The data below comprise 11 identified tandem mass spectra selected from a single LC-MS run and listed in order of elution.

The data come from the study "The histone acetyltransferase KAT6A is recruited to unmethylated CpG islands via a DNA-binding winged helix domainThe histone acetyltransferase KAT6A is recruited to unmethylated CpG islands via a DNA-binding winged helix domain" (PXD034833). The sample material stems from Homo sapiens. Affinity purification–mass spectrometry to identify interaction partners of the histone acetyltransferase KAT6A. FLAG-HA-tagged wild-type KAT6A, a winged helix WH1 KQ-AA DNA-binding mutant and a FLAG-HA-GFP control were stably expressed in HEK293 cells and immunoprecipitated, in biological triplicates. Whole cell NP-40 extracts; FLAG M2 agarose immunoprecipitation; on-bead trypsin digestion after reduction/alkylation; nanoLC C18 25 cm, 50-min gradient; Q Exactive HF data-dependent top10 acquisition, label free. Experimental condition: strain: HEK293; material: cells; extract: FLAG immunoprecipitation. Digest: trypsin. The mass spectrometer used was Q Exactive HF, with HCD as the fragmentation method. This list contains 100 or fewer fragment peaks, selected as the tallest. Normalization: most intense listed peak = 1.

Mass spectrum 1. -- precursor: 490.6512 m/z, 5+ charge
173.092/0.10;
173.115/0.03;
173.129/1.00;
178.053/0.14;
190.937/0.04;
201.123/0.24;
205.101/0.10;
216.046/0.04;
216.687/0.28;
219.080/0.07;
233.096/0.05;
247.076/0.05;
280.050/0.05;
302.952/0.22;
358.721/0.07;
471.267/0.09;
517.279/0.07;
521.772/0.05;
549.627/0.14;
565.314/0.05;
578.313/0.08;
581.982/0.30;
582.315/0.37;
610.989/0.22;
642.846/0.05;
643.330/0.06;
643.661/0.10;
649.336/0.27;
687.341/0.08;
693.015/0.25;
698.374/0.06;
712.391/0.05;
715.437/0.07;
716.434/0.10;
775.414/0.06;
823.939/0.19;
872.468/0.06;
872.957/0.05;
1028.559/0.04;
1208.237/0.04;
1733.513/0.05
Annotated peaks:
1028.56,y9
642.85,y11^2
775.41,y13^2
517.28,y13^3
823.94,y14^2
549.63,y14^3
872.47,y15^2
581.98,y15^3
610.99,y16^3
649.34,y17^3
693.02,y18^3
201.12,b2
173.09,y3-17^2
698.37,y12-17^2
173.13,a2
205.10,int(TM-28)
219.08,int(MD-28)
233.10,int(TM)
247.08,int(MD)
582.32,y15^3 13C
Candidate sequences: {"SLATMDSPPHQKQPQRGEVSQK": 0.90}
Formula: C102H169N33O35S
Protein's organism: Homo sapiens

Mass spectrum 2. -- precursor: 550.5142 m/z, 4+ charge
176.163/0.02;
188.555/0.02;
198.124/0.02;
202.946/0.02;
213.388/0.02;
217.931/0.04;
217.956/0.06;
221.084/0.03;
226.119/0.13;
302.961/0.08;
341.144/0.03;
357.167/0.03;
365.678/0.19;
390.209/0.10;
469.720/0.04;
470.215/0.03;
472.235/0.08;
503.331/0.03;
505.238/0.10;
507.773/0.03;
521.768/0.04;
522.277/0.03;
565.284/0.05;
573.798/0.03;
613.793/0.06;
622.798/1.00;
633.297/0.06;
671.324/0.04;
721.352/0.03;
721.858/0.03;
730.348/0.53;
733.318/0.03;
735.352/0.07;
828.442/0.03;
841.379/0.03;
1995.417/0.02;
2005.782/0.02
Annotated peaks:
390.21,y4
505.24,y5
633.30,y6
730.35,y7
365.68,y7^2
472.24,b8^2
521.77,b9^2
565.28,b10^2
622.80,b11^2
671.32,b12^2
735.35,b13^2
357.17,y7-17^2
841.38,y8-17
469.72,y9-17^2
613.79,b11-18^2
198.12,int(PQ-28)
226.12,int(PQ)
341.14,int(DPQ)
Candidate sequences: {"RREEEVSGVSDPQPQDAGSR": 0.90}
Formula: C87H143N31O36
Protein's organism: Homo sapiens

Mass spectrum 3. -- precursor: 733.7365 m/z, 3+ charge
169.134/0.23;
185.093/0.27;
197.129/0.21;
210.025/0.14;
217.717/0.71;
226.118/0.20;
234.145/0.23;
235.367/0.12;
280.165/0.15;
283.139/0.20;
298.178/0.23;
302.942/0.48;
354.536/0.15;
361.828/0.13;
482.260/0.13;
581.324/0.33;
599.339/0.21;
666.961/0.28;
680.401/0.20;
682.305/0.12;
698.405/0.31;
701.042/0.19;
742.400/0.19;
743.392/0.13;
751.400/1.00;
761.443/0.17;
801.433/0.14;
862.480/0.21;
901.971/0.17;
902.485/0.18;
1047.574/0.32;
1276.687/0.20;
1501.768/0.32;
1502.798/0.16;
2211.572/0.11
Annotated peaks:
234.15,y2
761.44,y7
1047.57,y10
1276.69,y12
1501.77,y14
751.40,y14^2
901.97,y17^2
197.13,b2
599.34,b6
698.41,b7
742.40,y14-18^2
581.32,b6-18
680.40,b7-18
169.13,a2
185.09,int(PS)
226.12,int(PQ)
280.17,int(PSL-18)
298.18,int(PSL)
Candidate sequences: {"VPSLTTVPQTQGQTTAQKVSK": 0.90}
Formula: C94H163N27O33
Protein's organism: Homo sapiens

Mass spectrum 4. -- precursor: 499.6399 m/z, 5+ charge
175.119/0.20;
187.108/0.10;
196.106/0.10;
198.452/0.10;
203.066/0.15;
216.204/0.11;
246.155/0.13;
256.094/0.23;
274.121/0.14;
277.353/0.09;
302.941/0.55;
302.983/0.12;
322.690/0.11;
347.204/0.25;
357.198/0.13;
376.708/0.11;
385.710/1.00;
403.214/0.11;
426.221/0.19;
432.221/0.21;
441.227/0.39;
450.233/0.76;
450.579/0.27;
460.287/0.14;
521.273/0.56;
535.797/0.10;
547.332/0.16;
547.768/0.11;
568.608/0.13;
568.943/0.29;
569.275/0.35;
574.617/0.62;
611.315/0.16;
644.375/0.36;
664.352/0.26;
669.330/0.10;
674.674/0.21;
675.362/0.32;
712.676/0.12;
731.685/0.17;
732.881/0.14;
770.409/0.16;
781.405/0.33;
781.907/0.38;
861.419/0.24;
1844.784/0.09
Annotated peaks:
175.12,y1
611.32,y10^2
675.36,y11^2
450.58,y11^3
732.88,y12^2
781.41,y13^2
521.27,y13^3
861.42,y14^2
574.62,y14^3
712.68,y17^3
731.69,y18^3
187.11,b2
432.22,int(VNFA)
781.91,y13^2 13C
Candidate sequences: {"VSDGDWIC[+57.0215]PDKKC[+57.0215]GNVNFARR": 0.90}
Formula: C105H164N34O33S2
Protein's organism: Homo sapiens

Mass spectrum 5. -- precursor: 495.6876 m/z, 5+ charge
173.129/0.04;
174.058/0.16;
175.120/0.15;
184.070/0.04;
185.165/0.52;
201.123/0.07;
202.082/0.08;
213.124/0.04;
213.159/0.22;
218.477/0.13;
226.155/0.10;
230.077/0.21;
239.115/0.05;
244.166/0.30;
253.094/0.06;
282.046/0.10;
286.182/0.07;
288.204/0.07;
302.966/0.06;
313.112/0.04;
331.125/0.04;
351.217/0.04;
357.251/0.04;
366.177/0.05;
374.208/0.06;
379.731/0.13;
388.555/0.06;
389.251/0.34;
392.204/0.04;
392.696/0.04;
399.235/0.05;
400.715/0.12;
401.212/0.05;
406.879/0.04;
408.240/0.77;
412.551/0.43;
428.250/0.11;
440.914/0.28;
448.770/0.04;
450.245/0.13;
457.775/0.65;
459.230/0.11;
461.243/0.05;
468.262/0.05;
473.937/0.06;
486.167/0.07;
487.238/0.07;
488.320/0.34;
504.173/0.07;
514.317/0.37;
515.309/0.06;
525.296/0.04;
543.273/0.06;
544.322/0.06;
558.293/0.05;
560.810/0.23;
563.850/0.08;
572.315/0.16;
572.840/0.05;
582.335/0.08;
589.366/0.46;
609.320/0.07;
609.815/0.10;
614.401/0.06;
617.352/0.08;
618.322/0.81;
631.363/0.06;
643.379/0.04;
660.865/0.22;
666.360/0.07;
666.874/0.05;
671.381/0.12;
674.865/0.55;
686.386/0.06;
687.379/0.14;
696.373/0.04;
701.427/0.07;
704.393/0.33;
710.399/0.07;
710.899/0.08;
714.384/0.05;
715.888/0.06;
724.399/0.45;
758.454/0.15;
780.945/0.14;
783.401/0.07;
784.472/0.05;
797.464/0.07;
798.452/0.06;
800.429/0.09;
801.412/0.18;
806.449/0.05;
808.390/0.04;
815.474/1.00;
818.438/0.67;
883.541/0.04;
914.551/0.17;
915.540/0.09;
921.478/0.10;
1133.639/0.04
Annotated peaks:
244.17,y2
357.25,y3
614.40,y5
701.43,y6
351.22,y6^2
758.45,y7
379.73,y7^2
815.47,y8
408.24,y8^2
457.78,y9^2
514.32,y10^2
563.85,y11^2
428.25,b4
543.27,b5
560.81,b10^2
374.21,b10^3
618.32,b11^2
412.55,b11^3
674.87,b12^2
450.25,b12^3
724.40,b13^2
780.95,b14^2
226.16,y2-18
797.46,y8-18
798.45,y8-17
399.24,y8-18^2
448.77,y9-18^2
609.32,b11-18^2
609.82,b11-17^2
715.89,b13-17^2
184.07,int(GGS-18)
185.17,int(LV-28)
202.08,int(GGS)
213.16,int(LV)
253.09,int(HD)
366.18,int(IHD)
Candidate sequences: {"DAKLDKAQIHDLVLVGGSTRIPK": 0.99}
Formula: C109H188N32O33
Protein's organism: Homo sapiens

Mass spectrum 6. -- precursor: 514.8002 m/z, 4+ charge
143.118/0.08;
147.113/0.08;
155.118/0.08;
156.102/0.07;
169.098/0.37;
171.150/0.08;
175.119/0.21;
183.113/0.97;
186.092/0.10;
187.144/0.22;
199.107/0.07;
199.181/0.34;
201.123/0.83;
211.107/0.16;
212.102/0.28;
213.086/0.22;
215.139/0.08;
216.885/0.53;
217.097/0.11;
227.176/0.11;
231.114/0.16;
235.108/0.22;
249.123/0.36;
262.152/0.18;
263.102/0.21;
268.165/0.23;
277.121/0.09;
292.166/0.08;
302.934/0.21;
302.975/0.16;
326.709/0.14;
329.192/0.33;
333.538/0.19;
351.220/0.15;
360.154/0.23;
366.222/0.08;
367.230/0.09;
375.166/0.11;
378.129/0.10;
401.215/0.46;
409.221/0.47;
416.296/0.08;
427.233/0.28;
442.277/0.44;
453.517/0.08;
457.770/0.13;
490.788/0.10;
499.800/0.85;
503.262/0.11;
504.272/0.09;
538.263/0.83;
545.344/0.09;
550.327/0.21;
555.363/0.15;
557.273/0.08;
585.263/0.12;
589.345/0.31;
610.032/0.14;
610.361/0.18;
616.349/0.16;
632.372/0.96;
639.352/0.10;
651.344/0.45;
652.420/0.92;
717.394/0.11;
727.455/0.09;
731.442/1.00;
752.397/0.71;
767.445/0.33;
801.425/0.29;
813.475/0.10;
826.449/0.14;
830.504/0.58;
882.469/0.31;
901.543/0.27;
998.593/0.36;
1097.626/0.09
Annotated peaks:
147.11,y1
416.30,y3
545.34,y4
632.37,y5
731.44,y6
366.22,y6^2
830.50,y7
901.54,y8
998.59,y9
499.80,y9^2
333.54,y9^3
550.33,y10^2
727.46,y13^2
610.03,y16^3
457.77,y16^4
813.48,y7-17
442.28,y8-18^2
211.11,b2-18
585.26,b5-18
826.45,b7-18
201.12,a2
268.17,int(PAV)
367.23,int(PAVV)
375.17,int(PNY)
503.26,int(PNYK)
610.36,y16^3 13C
Candidate sequences: {"EVPNYKLITPAVVSERLK": 0.99}
Formula: C94H158N24O27
Protein's organism: Homo sapiens

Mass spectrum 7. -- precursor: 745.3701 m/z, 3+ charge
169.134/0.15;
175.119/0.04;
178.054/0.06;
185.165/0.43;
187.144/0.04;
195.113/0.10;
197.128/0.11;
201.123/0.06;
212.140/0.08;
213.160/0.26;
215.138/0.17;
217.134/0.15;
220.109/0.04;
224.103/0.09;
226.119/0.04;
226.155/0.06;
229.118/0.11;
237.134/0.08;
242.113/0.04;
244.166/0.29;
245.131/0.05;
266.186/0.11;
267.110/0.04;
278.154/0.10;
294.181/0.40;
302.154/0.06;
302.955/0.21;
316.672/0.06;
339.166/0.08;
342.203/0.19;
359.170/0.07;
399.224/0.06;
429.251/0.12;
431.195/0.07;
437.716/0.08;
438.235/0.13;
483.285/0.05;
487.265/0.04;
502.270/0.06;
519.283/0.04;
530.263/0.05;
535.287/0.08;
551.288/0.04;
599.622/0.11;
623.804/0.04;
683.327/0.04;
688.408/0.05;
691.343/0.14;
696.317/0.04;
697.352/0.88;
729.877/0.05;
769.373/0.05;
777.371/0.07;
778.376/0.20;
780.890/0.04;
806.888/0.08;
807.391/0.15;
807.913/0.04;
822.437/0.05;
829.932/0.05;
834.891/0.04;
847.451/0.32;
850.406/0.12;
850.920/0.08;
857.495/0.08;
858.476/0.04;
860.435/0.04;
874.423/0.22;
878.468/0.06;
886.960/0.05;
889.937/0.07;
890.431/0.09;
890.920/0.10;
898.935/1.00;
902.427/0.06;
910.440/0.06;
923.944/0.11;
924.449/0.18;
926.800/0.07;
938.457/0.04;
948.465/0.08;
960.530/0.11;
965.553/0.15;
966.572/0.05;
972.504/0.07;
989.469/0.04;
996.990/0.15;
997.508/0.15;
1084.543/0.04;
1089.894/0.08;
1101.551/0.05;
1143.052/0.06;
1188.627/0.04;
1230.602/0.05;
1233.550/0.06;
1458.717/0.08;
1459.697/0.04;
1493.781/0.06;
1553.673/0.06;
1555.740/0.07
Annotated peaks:
244.17,y2
857.50,y7
429.25,y7^2
1101.55,y9
551.29,y9^2
1230.60,y10
1458.72,y12
1555.74,y13
778.38,y13^2
806.89,y14^2
850.41,y15^2
898.94,y16^2
948.47,y17^2
996.99,y18^2
697.35,y19^3
242.11,b3
339.17,b4
438.24,b5
535.29,b6
226.16,y2-18
1084.54,y9-17
769.37,y13-18^2
889.94,y16-18^2
890.43,y16-17^2
224.10,b3-18
294.18,int(PPV)
807.39,y14^2 13C
Candidate sequences: {"GSPPVPSGPPMEEDGLRWTPK": 0.99}
Formula: C99H152N26O31S
Protein's organism: Homo sapiens

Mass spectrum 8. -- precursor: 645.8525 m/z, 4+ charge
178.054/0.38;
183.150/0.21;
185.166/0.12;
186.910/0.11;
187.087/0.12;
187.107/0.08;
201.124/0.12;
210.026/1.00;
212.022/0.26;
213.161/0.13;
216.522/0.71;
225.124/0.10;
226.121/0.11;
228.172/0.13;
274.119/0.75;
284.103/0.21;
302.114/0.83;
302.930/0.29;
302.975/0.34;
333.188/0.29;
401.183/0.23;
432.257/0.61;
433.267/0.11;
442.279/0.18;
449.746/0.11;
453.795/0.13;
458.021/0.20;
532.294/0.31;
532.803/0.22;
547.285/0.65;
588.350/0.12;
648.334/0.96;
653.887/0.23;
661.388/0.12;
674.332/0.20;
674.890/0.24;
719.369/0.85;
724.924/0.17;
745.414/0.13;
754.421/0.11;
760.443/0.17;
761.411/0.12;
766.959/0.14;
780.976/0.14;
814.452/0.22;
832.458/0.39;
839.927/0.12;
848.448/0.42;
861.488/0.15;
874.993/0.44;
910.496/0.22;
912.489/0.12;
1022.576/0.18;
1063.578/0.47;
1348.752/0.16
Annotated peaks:
333.19,y3
432.26,y4
547.29,y5
648.33,y6
719.37,y7
832.46,y8
760.44,y21^3
302.11,b2
401.18,b3
874.99,b15^2
814.45,y8-18
284.10,b2-18
274.12,a2
185.17,int(VL-28)
213.16,int(VL)
Candidate sequences: {"DWVLNEFKHGKAPILIATDVASR": 0.90}
Formula: C118H186N32O33
Protein's organism: Homo sapiens

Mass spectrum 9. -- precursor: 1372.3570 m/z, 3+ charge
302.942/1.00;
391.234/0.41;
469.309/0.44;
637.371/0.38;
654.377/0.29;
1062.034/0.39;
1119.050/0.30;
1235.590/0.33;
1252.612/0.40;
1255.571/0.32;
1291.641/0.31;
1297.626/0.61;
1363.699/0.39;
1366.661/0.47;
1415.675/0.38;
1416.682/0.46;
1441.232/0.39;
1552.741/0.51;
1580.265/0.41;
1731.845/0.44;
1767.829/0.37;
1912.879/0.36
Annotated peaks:
391.23,y3
637.37,y5
1252.61,y11
1415.68,y12
1552.74,y13
1912.88,y17
1062.03,y19^2
1119.05,y20^2
469.31,b4
654.38,b6
1235.59,b11
1366.66,parent-17^3
1416.68,y12 13C
Candidate sequences: {"LIKNNASTDYDLSDKSINPLGGFVHYGEVTNDFVMLK": 0.90}
Formula: C184H284N46O59S
Protein's organism: Homo sapiens

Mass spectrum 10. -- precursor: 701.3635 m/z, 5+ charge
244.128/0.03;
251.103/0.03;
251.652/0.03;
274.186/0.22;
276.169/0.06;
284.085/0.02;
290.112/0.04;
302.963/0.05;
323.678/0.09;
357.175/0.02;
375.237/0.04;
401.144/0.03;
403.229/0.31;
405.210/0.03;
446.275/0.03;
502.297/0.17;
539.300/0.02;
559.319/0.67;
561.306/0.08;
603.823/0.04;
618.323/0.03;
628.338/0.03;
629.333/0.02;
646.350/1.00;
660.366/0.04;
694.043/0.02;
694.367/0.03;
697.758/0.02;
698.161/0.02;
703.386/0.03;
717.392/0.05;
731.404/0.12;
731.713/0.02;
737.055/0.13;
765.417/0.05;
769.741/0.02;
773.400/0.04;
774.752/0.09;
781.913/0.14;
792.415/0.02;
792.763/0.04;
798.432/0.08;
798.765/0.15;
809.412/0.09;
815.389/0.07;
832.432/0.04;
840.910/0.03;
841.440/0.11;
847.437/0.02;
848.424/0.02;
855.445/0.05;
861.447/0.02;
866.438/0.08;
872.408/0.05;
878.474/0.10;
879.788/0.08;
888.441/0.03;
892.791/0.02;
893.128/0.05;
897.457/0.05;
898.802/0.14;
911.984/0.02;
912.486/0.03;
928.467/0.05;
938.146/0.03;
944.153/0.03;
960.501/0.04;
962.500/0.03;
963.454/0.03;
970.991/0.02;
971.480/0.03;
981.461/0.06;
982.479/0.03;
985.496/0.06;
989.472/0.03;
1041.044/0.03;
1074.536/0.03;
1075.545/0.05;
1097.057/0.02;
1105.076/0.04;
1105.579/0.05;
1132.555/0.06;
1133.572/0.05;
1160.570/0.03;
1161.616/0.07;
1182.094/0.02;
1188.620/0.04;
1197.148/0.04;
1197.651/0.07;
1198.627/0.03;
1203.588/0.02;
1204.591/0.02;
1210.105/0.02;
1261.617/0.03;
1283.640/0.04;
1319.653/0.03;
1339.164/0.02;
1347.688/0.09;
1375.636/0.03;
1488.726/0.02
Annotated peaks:
274.19,y2
403.23,y3
502.30,y4
251.65,y4^2
559.32,y5
646.35,y6
323.68,y6^2
809.41,y7
405.21,y7^2
866.44,y8
981.46,y9
840.91,y15^2
897.46,y16^2
970.99,y17^2
276.17,b2
375.24,b3
446.28,b4
561.31,b5
618.32,b6
731.40,b7
878.47,b8
603.82,b11^2
660.37,b12^2
717.39,b13^2
781.91,b14^2
855.45,b15^2
911.98,b16^2
694.04,b18^3
1105.08,b19^2
737.06,b19^3
1161.62,b20^2
774.75,b20^3
1197.15,b21^2
798.43,b21^3
841.44,b22^3
879.79,b23^3
1347.69,b24^2
898.80,b24^3
628.34,y6-18
848.42,y8-18
963.45,y9-18
888.44,y16-18^2
1204.59,y21-18^2
861.45,b8-17
773.40,b14-17^2
1339.16,b24-17^2
697.76,parent-18^5
244.13,int(SGV)
251.10,int(YS)
357.18,int(ELN)
798.77,b21^3 13C
912.49,b16^2 13C
1105.58,b19^2 13C
1197.65,b21^2 13C
Candidate sequences: {"KFVADGIFKAELNEFLTRELAEDGYSGVEVR": 0.99}
Formula: C158H244N40O50
Protein's organism: Homo sapiens

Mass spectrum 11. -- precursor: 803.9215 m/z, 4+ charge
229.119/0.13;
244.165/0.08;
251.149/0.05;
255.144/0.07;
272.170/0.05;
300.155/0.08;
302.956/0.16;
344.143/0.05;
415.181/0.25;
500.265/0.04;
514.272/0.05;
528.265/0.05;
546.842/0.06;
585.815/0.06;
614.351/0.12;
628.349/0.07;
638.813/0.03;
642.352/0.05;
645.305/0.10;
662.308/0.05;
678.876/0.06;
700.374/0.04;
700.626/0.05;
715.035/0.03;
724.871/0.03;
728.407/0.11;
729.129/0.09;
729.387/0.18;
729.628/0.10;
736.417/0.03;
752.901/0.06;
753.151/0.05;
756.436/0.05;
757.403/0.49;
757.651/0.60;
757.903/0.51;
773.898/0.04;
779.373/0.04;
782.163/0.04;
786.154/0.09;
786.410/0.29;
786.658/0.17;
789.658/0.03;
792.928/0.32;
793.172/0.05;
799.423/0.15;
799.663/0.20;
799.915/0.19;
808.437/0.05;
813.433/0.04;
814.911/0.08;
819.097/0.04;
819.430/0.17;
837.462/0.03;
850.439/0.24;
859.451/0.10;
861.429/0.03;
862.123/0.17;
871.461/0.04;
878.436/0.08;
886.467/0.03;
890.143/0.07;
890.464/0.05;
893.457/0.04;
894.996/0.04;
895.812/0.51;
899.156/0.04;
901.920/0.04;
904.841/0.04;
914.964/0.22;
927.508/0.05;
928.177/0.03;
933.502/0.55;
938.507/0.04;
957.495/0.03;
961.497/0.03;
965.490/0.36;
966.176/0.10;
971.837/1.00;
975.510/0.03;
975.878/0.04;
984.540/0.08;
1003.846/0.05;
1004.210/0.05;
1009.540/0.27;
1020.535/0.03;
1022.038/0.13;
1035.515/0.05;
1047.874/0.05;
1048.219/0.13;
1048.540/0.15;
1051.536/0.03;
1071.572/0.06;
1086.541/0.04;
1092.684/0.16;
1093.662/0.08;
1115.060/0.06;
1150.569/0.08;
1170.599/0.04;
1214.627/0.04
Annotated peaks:
272.17,y2
514.27,y4
645.31,y5
859.45,y7
614.35,y10^2
678.88,y11^2
728.41,y12^2
792.93,y13^2
850.44,y14^2
914.96,y15^2
965.49,y16^2
1022.04,y17^2
1086.54,y18^2
1115.06,y19^2
1150.57,y20^2
819.43,y21^3
862.12,y22^3
895.81,y23^3
933.50,y24^3
971.84,y25^3
729.13,y25^4
1009.54,y26^3
1047.87,y27^3
786.15,y27^4
300.16,b3
415.18,b4
528.27,b5
757.40,b7
984.54,b9
1170.60,b11
585.82,b11^2
642.35,b12^2
814.91,b15^2
819.10,b22^3
255.14,y2-17
799.42,parent-18^4
799.66,parent-17^4
229.12,int(DI)
344.14,int(DID)
786.41,y27^4 13C
786.66,y27^4 13C2
799.92,parent-17^4 13C
Candidate sequences: {"ADIDLTKRAGELTEDEVERVITIMQNPR": 0.99}
Formula: C135H230N40O48S
Protein's organism: Homo sapiens